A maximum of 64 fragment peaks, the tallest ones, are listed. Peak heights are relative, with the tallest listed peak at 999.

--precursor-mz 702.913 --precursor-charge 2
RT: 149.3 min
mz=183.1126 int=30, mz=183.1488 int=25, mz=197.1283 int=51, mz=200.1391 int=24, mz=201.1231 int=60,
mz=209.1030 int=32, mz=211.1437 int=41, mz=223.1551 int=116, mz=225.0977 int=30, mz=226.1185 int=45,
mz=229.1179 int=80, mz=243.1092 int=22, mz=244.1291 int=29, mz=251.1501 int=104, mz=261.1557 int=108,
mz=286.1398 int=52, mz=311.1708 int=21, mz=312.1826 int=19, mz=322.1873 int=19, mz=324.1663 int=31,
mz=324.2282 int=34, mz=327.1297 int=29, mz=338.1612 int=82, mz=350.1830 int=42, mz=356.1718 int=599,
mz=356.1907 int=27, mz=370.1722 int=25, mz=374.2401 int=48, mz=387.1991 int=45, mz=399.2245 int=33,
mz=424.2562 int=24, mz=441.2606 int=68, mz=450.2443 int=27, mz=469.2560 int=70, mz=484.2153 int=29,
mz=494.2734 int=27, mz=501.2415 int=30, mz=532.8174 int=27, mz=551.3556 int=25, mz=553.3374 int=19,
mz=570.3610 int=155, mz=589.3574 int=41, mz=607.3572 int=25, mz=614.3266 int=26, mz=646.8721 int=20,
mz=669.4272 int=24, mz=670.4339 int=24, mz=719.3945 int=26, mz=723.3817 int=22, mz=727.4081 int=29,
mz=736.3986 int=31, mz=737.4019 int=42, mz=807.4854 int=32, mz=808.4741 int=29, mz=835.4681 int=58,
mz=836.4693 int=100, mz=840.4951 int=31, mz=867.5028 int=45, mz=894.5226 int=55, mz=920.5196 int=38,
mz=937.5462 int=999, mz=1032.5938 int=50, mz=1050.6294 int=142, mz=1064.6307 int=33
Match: LDLGLSHVPVLNK
Conf.: 75%
Peaks accounted for: y2 (261.1557) | y3 (374.2401) | y5 (570.3610) | y6 (669.4272) | b2 (229.1179) | b4 (399.2245) | b7 (736.3986) | b8 (835.4681) | y2-NH3 (244.1291) | y5-NH3 (553.3374) | a2 (201.1231)

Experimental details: Sample origin: Chlorobaculum tepidum TLS. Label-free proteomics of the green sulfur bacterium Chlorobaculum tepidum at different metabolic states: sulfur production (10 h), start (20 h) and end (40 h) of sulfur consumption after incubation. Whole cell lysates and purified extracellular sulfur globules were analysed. Sample conditions: material: whole cell lysate; time: 20 hours post incubation. Proteolytic enzyme: trypsin. Ion dissociation was performed by HCD.